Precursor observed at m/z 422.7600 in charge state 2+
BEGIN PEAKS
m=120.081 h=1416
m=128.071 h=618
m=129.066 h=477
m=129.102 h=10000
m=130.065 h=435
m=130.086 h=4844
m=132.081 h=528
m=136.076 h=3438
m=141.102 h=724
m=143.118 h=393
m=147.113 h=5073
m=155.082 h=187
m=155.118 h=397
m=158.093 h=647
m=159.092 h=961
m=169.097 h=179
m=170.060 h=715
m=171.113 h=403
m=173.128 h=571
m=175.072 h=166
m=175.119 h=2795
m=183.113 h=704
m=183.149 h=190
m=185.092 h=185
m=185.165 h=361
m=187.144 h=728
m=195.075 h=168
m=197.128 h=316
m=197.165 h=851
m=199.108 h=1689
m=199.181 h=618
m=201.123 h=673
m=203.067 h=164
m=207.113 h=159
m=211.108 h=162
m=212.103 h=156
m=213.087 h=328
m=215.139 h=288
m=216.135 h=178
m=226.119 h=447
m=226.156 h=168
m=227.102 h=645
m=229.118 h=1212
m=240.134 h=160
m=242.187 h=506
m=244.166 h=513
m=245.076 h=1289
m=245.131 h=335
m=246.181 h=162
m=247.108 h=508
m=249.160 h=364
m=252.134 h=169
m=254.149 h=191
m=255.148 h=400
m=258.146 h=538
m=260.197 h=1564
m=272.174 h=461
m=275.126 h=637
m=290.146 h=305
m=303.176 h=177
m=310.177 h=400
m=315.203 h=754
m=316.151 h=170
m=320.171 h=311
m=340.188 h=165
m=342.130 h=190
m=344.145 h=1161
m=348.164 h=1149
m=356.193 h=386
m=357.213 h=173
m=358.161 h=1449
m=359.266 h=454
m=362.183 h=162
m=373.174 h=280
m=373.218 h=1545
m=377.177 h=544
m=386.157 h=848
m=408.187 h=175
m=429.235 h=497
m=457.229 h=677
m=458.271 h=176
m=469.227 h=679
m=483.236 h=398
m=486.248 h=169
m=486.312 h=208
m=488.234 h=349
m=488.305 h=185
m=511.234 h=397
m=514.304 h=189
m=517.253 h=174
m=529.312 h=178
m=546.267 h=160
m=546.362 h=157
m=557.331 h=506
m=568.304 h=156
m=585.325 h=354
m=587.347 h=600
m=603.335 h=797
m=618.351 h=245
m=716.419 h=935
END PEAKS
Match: KLDEVLK
Confidence in the match: confident, 99%
Other candidates: none in contention
Precursor mass error: -1.3 ppm
Bonds covered: 6 of 6
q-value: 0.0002
Measured neutral mass: 843.505 Da
Order not shown by the fragments: none
Fragment matches: y1-H2O at 129.102, y1-NH3 at 130.086, y1 at 147.113, b2 at 242.187, y2 at 260.197, b3-NH3 at 340.188, internal DEV at 344.145, b3 at 357.213, internal LDE at 358.161, y3 at 359.266, internal LDEV at 457.229, b4-NH3 at 469.227, y4 at 488.305, a5 at 557.331, b5-NH3 at 568.304, b5 at 585.325, y5 at 603.335, y6 at 716.419

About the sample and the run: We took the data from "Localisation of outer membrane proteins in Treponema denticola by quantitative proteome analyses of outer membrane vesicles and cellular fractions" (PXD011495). Species: Treponema denticola ATCC 35405. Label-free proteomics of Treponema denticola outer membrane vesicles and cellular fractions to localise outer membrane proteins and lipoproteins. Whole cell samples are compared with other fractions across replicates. Digestion: trypsin. Acquisition instrument: Q Exactive.